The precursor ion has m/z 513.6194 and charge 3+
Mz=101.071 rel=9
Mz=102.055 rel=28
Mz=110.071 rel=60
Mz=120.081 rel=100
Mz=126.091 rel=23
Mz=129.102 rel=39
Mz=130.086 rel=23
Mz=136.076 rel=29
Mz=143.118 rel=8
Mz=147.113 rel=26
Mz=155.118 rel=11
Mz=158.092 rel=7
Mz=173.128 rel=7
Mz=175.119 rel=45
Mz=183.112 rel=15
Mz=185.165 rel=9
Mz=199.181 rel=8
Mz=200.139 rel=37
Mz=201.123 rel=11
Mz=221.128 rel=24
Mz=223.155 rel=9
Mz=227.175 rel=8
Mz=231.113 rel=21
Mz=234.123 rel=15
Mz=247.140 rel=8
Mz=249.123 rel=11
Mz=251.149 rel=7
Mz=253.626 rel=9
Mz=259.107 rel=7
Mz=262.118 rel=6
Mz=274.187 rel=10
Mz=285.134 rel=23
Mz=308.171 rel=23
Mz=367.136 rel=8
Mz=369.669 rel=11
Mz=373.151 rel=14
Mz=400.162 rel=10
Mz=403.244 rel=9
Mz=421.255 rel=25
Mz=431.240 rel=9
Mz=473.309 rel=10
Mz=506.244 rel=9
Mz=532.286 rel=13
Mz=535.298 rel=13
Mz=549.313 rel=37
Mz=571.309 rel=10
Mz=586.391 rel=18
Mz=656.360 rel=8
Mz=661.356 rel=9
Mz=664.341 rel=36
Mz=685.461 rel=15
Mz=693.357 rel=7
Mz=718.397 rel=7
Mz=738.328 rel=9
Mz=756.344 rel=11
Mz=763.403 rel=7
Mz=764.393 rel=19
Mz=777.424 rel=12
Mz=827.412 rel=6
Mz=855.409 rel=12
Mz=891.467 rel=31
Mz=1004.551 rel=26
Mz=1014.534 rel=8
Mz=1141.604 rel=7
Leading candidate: NLK[+42.0106]HINIDQFVR (confidence 90%)
Modified residues: acetylation on K3 | Theoretical neutral mass: 1537.8365 Da | Mass error: -0.1 ppm | Share of listed intensity explained: 51% | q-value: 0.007 | From protein: Apolipoprotein B-100 (APOB, P04114) | Species: Homo sapiens | Measured neutral mass: 1537.836 Da | Residues the ladder does not order: N1-L2
Interpreted peaks:
Mz=101.071 rel=9 label=imm Q
Mz=102.055 rel=28 label=unassigned
Mz=110.071 rel=60 label=imm H
Mz=120.081 rel=100 label=imm F
Mz=126.091 rel=23 label=imm K(ac)-NH3
Mz=129.102 rel=39 label=unassigned
Mz=130.086 rel=23 label=unassigned
Mz=136.076 rel=29 label=unassigned
Mz=143.118 rel=8 label=imm K(ac)
Mz=147.113 rel=26 label=unassigned
Mz=155.118 rel=11 label=unassigned
Mz=158.092 rel=7 label=y1-NH3
Mz=173.128 rel=7 label=unassigned
Mz=175.119 rel=45 label=y1
Mz=183.112 rel=15 label=unassigned
Mz=185.165 rel=9 label=unassigned
Mz=199.181 rel=8 label=unassigned
Mz=200.139 rel=37 label=a2
Mz=201.123 rel=11 label=unassigned
Mz=221.128 rel=24 label=unassigned
Mz=223.155 rel=9 label=int. HI-CO
Mz=227.175 rel=8 label=unassigned
Mz=231.113 rel=21 label=unassigned
Mz=234.123 rel=15 label=unassigned
Mz=247.140 rel=8 label=unassigned
Mz=249.123 rel=11 label=unassigned
Mz=251.149 rel=7 label=int. HI
Mz=253.626 rel=9 label=unassigned
Mz=259.107 rel=7 label=unassigned
Mz=262.118 rel=6 label=unassigned
Mz=274.187 rel=10 label=y2
Mz=285.134 rel=23 label=unassigned
Mz=308.171 rel=23 label=int. K[+42.0106]H
Mz=367.136 rel=8 label=unassigned
Mz=369.669 rel=11 label=unassigned
Mz=373.151 rel=14 label=unassigned
Mz=400.162 rel=10 label=unassigned
Mz=403.244 rel=9 label=y3-H2O
Mz=421.255 rel=25 label=y3
Mz=431.240 rel=9 label=unassigned
Mz=473.309 rel=10 label=unassigned
Mz=506.244 rel=9 label=unassigned
Mz=532.286 rel=13 label=y4-NH3
Mz=535.298 rel=13 label=b4
Mz=549.313 rel=37 label=y4
Mz=571.309 rel=10 label=y9++
Mz=586.391 rel=18 label=unassigned
Mz=656.360 rel=8 label=y10++
Mz=661.356 rel=9 label=unassigned
Mz=664.341 rel=36 label=y5
Mz=685.461 rel=15 label=unassigned
Mz=693.357 rel=7 label=unassigned
Mz=718.397 rel=7 label=unassigned
Mz=738.328 rel=9 label=unassigned
Mz=756.344 rel=11 label=unassigned
Mz=763.403 rel=7 label=unassigned
Mz=764.393 rel=19 label=unassigned
Mz=777.424 rel=12 label=y6
Mz=827.412 rel=6 label=unassigned
Mz=855.409 rel=12 label=unassigned
Mz=891.467 rel=31 label=y7
Mz=1004.551 rel=26 label=y8
Mz=1014.534 rel=8 label=unassigned
Mz=1141.604 rel=7 label=y9

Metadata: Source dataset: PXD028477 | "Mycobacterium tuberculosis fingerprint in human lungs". Species in the dataset: Homo sapiens and Mycobacterium tuberculosis H37Rv. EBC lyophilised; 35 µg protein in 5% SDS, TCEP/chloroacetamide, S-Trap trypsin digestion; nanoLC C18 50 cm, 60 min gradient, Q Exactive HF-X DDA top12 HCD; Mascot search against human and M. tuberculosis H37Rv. Experimental condition: material: exhaled breath condensate; extract: total protein, trypsin digest. The proteins were cleaved with trypsin. Instrument used: Q Exactive HF-X.